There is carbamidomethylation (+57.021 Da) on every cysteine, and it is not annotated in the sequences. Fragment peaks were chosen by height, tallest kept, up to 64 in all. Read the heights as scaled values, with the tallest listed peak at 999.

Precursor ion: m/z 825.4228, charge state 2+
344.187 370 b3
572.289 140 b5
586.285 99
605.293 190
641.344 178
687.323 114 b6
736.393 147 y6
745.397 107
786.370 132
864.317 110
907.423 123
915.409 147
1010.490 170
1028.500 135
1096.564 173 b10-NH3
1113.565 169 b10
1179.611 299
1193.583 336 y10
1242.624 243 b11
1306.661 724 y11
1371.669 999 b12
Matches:
- TEILDDLNKAEEFL, probability 99%
Modifications: none
Formula: C73H116N16O27
Precursor error: +6.9 ppm
Share of listed intensity explained: 67%
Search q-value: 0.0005
Observed mass: 1648.831 Da
Order taken from the database: T1-I3, L7-N8, K9-A10, F13-L14

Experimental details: Biological source: Arabidopsis thaliana. Experimental condition: strain: Col-0; time: 2.5 weeks growth; medium: soil, 16 hour photoperiod. Cleavage enzyme: trypsin. Acquisition instrument: Q Exactive.